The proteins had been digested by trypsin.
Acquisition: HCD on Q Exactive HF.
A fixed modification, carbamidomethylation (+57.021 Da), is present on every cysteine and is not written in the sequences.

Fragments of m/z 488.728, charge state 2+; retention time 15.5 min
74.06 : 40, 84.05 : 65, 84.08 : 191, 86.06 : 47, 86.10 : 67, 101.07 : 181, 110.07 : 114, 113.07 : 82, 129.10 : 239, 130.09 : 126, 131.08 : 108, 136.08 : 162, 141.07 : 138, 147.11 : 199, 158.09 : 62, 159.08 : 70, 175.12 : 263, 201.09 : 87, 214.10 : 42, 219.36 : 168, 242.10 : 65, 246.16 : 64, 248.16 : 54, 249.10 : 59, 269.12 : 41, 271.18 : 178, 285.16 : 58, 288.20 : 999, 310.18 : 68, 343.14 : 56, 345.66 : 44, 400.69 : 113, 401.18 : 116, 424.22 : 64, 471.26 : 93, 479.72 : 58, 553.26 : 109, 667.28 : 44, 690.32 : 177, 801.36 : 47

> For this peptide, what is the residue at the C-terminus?
Lysine, written K.

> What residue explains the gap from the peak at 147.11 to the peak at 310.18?
The gap comes to 163.07. The residue that fits is tyrosine (Y), residue mass 163.06.

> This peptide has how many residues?
A total of 8 residues.

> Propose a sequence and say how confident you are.
* GTQHENYK, probability 99%

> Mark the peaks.
ion	m/z
Imm-T	74.06
Imm-E-H2O	84.05
Imm-K-NH3	84.08
Imm-Q	101.07
Imm-H	110.07
y1-H2O	129.10
y1-NH3	130.09
a2	131.08
Imm-Y	136.08
b2-H2O	141.07
y1	147.11
b2	159.08
b3-H2O	269.12
y2	310.18
y5²⁺	345.66
y6-H2O²⁺	400.69
y6-NH3²⁺	401.18
y3	424.22
prec-H2O²⁺	479.72
y4	553.26
b6	667.28
y5	690.32
y6-NH3	801.36